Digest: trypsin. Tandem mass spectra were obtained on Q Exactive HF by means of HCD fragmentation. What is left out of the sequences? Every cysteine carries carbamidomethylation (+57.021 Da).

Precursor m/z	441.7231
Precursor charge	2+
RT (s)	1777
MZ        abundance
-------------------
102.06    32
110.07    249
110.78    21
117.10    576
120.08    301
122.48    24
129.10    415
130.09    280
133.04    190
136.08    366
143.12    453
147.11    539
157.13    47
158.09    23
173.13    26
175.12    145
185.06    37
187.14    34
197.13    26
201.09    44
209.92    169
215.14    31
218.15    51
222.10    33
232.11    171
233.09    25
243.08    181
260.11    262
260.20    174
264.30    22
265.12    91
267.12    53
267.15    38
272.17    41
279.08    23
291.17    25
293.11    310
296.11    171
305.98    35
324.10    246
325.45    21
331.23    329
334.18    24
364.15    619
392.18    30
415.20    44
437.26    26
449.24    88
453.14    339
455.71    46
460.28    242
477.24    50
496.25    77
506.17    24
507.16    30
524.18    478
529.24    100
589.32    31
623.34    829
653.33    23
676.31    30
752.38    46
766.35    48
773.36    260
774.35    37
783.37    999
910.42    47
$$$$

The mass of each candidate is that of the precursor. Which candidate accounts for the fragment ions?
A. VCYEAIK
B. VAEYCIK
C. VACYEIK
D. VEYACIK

Best fit: A
A count of matched b and y ions gives 7 for A, 4 for B, 4 for C and 4 for D.

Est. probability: 99%
Annotated peaks:
- E immonium, 102.06
- y1-18, 129.10
- y1-17, 130.09
- C(cam) immonium, 133.04
- Y immonium, 136.08
- y1, 147.11
- a2, 232.11
- b2, 260.11
- y2, 260.20
- y3, 331.23
- int YEA, 364.15
- int CYE, 453.14
- y4, 460.28
- int CYEA, 524.18
- y5, 623.34
- y6-17, 766.35
- y6, 783.37